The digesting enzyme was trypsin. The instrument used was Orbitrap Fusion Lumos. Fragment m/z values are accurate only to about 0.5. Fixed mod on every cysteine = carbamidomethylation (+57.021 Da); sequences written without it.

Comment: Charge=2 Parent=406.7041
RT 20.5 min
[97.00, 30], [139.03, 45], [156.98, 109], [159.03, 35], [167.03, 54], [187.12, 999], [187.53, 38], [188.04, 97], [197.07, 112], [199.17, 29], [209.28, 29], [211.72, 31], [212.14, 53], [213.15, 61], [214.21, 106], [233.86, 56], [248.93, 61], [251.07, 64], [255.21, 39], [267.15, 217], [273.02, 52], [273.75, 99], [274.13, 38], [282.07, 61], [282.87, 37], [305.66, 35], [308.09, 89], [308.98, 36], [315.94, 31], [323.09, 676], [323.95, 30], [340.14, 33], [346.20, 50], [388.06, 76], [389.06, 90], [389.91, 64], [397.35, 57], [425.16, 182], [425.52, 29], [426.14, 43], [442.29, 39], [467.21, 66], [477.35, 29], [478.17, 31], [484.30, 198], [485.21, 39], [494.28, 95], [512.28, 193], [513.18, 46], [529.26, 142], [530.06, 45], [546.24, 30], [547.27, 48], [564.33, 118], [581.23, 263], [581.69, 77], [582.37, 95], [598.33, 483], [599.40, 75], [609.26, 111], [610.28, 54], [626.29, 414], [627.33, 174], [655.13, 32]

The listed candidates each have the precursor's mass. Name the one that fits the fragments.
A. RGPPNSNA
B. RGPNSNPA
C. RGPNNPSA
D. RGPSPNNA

Choice B, RGPNSNPA.

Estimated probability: 90%
Interpreted peaks:
187.12  y2
214.21  b2
425.16  b4
512.28  b5
626.29  b6
581.23  y6-H2O
197.07  b2-NH3
494.28  b5-H2O
609.26  b6-NH3
484.30  y5-H2O or a5
513.18  b5 M+1
610.28  b6-NH3 M+1
627.33  b6 M+1